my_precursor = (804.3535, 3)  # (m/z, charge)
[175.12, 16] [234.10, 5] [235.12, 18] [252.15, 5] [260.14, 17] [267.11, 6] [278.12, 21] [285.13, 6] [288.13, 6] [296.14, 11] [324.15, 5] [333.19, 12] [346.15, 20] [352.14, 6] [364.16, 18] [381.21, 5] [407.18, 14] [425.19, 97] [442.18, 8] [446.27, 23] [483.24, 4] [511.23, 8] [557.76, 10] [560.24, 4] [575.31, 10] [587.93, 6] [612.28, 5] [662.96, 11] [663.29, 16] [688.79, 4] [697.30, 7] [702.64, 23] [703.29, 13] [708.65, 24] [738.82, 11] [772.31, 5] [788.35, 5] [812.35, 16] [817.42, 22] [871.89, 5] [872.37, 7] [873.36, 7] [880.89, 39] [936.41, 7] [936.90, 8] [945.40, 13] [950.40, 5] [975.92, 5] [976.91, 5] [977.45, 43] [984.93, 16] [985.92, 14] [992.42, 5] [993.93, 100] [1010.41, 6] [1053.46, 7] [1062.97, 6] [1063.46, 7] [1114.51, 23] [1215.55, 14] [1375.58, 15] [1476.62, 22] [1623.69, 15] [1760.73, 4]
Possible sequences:
#1 TWHPEHFTC[Carbamidomethyl]THC[Carbamidomethyl]NQELGTR (0.99)
Modified residues: carbamidomethylation on C9 and carbamidomethylation on C12
Chemical formula: C102H147N33O32S2
Calculated monoisotopic mass: 2410.0331 Da
Share of listed intensity explained: 79%
Ion assignments: 175.12 = y1; 235.12 = int HP; 260.14 = a2; 267.11 = int EH; 285.13 = int HF; 288.13 = b2; 324.15 = int WH; 333.19 = y3; 346.15 = int HPE-H2O; 364.16 = int HPE; 407.18 = b3-H2O; 425.19 = b3; 446.27 = y4; 511.23 = int PEHF; 557.76 = y9++; 575.31 = y5; 662.96 = y16+++; 663.29 = y16+++ iso1; 708.65 = y17+++; 738.82 = y12++; 772.31 = int PEHFTC[Carbamidomethyl]; 788.35 = b6; 812.35 = y13++; 817.42 = y7; 871.89 = y14-H2O++; 872.37 = y14-NH3++; 880.89 = y14++; 936.41 = y15-H2O++; 936.90 = y15-NH3++; 945.40 = y15++; 977.45 = y8; 984.93 = y16-H2O++; 993.93 = y16++; 1053.46 = y17-H2O++; 1114.51 = y9; 1215.55 = y10; 1375.58 = y11; 1476.62 = y12; 1623.69 = y13

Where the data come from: Proteins were cut into peptides with trypsin. The data come from Q Exactive HF.